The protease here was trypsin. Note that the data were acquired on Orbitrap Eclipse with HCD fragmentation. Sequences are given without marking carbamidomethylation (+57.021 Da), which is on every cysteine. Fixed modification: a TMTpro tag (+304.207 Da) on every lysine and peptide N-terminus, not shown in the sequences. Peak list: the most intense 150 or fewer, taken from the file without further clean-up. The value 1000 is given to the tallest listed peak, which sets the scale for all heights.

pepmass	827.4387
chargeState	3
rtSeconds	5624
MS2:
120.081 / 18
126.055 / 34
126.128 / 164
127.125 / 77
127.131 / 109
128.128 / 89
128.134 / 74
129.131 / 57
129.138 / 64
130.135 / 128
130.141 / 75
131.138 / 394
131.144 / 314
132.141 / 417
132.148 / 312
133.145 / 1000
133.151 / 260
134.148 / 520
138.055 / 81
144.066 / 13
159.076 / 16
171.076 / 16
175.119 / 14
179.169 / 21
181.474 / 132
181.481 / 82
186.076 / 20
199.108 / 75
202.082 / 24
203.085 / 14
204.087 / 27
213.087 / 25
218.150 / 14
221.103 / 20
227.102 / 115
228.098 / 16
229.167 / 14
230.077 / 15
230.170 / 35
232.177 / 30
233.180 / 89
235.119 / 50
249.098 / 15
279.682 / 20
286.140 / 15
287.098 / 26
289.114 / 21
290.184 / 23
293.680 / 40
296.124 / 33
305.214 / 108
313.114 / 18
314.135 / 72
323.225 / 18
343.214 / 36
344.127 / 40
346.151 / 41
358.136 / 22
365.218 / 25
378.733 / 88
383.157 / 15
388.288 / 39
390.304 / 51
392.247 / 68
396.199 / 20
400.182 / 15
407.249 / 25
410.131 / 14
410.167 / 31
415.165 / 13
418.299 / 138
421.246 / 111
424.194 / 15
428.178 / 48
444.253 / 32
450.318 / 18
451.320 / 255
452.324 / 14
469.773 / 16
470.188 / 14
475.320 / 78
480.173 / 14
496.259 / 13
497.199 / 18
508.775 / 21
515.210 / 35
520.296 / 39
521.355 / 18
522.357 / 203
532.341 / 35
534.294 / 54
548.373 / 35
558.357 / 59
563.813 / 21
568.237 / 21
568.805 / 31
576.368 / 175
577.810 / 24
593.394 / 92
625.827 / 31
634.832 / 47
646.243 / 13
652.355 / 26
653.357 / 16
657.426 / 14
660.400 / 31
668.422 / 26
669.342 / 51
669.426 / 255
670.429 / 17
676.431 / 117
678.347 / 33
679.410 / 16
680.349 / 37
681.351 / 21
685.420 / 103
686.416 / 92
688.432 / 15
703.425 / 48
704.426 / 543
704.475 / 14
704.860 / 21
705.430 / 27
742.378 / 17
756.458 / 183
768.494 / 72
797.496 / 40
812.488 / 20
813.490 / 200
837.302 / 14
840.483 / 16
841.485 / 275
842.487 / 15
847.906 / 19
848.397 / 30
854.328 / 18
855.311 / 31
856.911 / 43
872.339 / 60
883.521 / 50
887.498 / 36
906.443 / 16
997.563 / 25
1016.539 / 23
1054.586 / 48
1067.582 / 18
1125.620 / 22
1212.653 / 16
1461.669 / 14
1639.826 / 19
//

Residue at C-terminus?
Lysine, i.e. K.

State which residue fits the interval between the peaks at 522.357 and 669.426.
The residue mass of phenylalanine (F) is 147.068, which matches the gap of 147.069.

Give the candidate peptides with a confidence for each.
LGTQHPESNSAGNDVFAK
Est. probability: 99%
Competing matches: nothing close

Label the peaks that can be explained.
tag reporter = 133.15, b4 = 704.43, tag reporter = 134.15, tag reporter = 132.14, tag reporter = 131.14, tag reporter = 131.14, tag reporter = 132.15, b5 = 841.49, tag reporter = 133.15, y1 = 451.32, y3 = 669.43, y2 = 522.36, a5 = 813.49, b3 = 576.37, tag reporter = 126.13, b1 = 418.30, tag reporter = 130.14, a4 = 676.43, internal-PE = 227.10, b5++ = 421.25, tag reporter = 127.13, cleaved tag = 305.21, tag reporter = 128.13, b2 = 475.32, tag reporter = 127.13, tag reporter = 130.14, internal-PE-CO = 199.11, tag reporter = 128.13, internal-PES = 314.14, y4 = 768.49, tag reporter = 129.14, b3-H2O = 558.36, tag reporter = 129.13, b7++ = 534.29, b10-H2O++ = 669.34, a1 = 390.30, y5 = 883.52, internal-HP = 235.12, y7 = 1054.59, internal-PESN = 428.18, b9++ = 634.83, b14++ = 856.91, a3 = 548.37, internal-PESNS = 515.21, b10++ = 678.35, internal-PES-H2O = 296.12, b8-H2O++ = 568.81, b9-H2O++ = 625.83, b14-NH3++ = 848.40, b4 isotope = 705.43, internal-GND = 287.10, y6 = 997.56, internal-SN = 202.08, b8++ = 577.81, y8 = 1125.62, internal-AGND = 358.14, b11-H2O++ = 704.86, internal-SNS = 289.11, b14-H2O++ = 847.91, y13 = 1639.83, imm. F = 120.08, b7 = 1067.58, b12++ = 742.38, y3 isotope = 670.43, internal-GT = 159.08, b6++ = 469.77, y9 = 1212.65, b15++ = 906.44, internal-ND = 230.08, b5 isotope = 842.49, internal-GTQH = 424.19, y1 isotope = 452.32